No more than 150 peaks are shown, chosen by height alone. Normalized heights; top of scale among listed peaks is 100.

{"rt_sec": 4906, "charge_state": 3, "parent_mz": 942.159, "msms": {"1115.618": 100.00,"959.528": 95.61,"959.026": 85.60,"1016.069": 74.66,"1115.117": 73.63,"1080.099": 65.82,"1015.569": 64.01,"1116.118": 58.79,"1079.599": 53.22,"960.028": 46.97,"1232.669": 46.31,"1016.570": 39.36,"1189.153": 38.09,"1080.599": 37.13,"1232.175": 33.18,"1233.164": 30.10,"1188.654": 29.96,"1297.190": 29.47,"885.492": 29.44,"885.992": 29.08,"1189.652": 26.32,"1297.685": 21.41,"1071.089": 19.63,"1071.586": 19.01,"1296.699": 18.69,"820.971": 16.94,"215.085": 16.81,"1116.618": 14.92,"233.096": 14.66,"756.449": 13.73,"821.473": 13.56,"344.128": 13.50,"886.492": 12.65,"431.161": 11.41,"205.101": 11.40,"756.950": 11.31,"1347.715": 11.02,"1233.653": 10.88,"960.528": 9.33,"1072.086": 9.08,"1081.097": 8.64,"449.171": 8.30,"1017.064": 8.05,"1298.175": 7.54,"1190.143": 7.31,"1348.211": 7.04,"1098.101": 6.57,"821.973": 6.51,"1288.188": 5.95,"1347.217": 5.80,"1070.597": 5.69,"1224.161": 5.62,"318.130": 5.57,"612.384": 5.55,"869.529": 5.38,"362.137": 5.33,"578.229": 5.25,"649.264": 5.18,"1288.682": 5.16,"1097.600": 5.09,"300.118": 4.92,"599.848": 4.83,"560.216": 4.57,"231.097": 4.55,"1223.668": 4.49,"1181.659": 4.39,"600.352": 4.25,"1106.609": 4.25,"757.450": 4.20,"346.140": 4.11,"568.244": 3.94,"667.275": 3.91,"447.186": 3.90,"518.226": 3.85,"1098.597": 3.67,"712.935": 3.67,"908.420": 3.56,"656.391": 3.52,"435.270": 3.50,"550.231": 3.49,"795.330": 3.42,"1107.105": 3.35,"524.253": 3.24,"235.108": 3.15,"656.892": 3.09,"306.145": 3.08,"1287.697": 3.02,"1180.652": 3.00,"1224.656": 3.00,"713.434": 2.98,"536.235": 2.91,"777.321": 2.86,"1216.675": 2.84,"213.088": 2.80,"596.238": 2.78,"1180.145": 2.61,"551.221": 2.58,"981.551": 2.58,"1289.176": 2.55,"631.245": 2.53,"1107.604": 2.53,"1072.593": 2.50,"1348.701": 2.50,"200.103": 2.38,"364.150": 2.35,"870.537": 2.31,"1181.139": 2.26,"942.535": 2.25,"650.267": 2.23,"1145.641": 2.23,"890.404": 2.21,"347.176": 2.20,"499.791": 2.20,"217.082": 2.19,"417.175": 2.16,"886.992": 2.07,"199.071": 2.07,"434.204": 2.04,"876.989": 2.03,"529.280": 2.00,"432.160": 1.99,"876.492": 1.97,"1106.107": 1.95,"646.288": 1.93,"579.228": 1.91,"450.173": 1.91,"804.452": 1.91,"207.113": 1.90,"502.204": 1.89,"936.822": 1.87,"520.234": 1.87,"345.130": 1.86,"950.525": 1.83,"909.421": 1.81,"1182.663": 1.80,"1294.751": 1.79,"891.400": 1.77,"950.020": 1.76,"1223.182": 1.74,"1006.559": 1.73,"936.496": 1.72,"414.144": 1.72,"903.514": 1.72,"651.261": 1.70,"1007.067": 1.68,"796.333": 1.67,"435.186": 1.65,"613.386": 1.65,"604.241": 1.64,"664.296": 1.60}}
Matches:
#1 MTESFAQLFEESLLSIETRPGAIVR	very strong, 99%
Cleavages seen: 17 of 24; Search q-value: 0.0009; Measured neutral mass: 2823.455 Da; Order taken from the database: S15-I16, T18-R19, P20-R25
What each peak is: 199.07: internal ES-H2O | 200.10: internal AQ | 205.10: a2 | 207.11: internal SF-CO | 213.09: internal TE-H2O | 215.09: b2-H2O | 217.08: internal ES | 231.10: internal TE | 233.10: b2 | 235.11: internal SF | 300.12: internal TES-H2O | 306.15: internal SFA | 318.13: internal TES | 344.13: b3-H2O | 345.13: b3-H2O 13C | 346.14: internal ESF-H2O | 347.18: internal FAQ | 362.14: b3 | 364.15: internal ESF | 431.16: b4-H2O | 432.16: b4-H2O 13C | 434.20: internal SFAQ | 435.19: internal ESFA | 435.27: y8++ | 449.17: b4 | 450.17: b4 13C | 499.79: y9++ | 568.24: a5 | 578.23: b5-H2O | 579.23: b5-H2O 13C | 596.24: b5 | 599.85: y11++ | 600.35: y11++ 13C | 612.38: y6 | 613.39: y6 13C | 649.26: b6-H2O | 650.27: b6-H2O 13C | 651.26: b6-H2O 13C2 | 656.39: y12++ | 656.89: y12++ 13C | 667.28: b6 | 712.94: y13++ | 713.43: y13++ 13C | 756.45: y14++ | 756.95: y14++ 13C | 757.45: y14++ 13C2 | 777.32: b7-H2O | 795.33: b7 | 796.33: b7 13C | 820.97: y15++ | 821.47: y15++ 13C | 821.97: y15++ 13C2 | 869.53: y8 | 870.54: y8 13C | 876.49: y16-H2O++ | 876.99: y16-H2O++ 13C | 885.49: y16++ | 885.99: y16++ 13C | 886.49: y16++ 13C2 | 886.99: y16++ 13C3 | 890.40: b8-H2O | 891.40: b8-H2O 13C | 908.42: b8 | 909.42: b8 13C | 950.02: y17-H2O++ | 950.53: y17-H2O++ 13C | 959.03: y17++ | 959.53: y17++ 13C | 960.03: y17++ 13C2 | 960.53: y17++ 13C3 | 981.55: y9-NH3 | 1006.56: y18-H2O++ | 1007.07: y18-H2O++ 13C | 1015.57: y18++ | 1016.07: y18++ 13C | 1016.57: y18++ 13C2 | 1017.06: y18++ 13C3 | 1070.60: y19-H2O++ | 1071.09: y19-NH3++ | 1071.59: y19-NH3++ 13C | 1072.09: y19-NH3++ 13C2 | 1072.59: y19-NH3++ 13C3 | 1079.60: y19++ | 1080.10: y19++ 13C | 1080.60: y19++ 13C2 | 1081.10: y19++ 13C3 | 1106.11: y20-H2O++ | 1106.61: y20-NH3++ | 1107.11: y20-NH3++ 13C | 1107.60: y20-NH3++ 13C2 | 1115.12: y20++ | 1115.62: y20++ 13C | 1116.12: y20++ 13C2 | 1116.62: y20++ 13C3 | 1180.15: y21-NH3++ | 1180.65: y21-NH3++ 13C | 1181.14: y21-NH3++ 13C2 | 1181.66: y11-NH3 | 1182.66: y11-NH3 13C | 1188.65: y21++ | 1189.15: y21++ 13C | 1189.65: y21++ 13C2 | 1190.14: y21++ 13C3 | 1232.18: y22++ | 1232.67: y22++ 13C | 1233.16: y22++ 13C2 | 1233.65: y22++ 13C3 | 1294.75: y12-NH3 | 1296.70: y23++ | 1297.19: y23++ 13C | 1297.69: y23++ 13C2 | 1298.18: y23++ 13C3 | 1347.22: y24++ | 1347.72: y24++ 13C | 1348.21: y24++ 13C2 | 1348.70: y24++ 13C3

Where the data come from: Taxonomy: Photorhabdus laumondii. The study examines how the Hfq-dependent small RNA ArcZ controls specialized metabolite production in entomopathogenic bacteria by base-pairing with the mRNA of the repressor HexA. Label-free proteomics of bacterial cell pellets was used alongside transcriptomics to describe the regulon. Enzyme: trypsin. Acquisition was done on Q Exactive.